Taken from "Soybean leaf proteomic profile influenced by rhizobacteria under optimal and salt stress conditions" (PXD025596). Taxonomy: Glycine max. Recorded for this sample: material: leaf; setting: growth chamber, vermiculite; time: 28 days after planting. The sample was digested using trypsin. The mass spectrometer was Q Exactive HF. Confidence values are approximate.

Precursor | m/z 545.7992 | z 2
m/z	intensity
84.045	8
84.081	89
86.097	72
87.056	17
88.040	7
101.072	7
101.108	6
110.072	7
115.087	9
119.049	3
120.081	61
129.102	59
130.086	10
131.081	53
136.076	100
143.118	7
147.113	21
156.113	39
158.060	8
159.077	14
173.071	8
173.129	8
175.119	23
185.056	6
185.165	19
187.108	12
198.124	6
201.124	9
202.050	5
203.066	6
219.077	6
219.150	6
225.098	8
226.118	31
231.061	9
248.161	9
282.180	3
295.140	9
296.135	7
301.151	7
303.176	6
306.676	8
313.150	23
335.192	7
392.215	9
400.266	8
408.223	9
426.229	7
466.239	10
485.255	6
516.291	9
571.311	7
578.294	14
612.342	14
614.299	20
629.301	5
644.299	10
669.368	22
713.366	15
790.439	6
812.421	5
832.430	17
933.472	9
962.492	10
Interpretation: KGDLVWGSTK
Certainty: 99%
Close rivals: -
PTMs: none | Formula: C49H79N13O15 | Matched intensity: 31% | Bonds covered: 7 of 9 | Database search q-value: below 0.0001 | Order taken from the database: G2-D3, L4-V5
Peak assignments:
- 84.081: immonium K-NH3
- 86.097: immonium L/I
- 88.040: immonium D
- 101.108: a1
- 129.102: y1-H2O
- 130.086: y1-NH3
- 147.113: y1
- 248.161: y2
- 301.151: b3
- 335.192: y3
- 392.215: y4
- 578.294: y5
- 790.439: y7
- 962.492: y9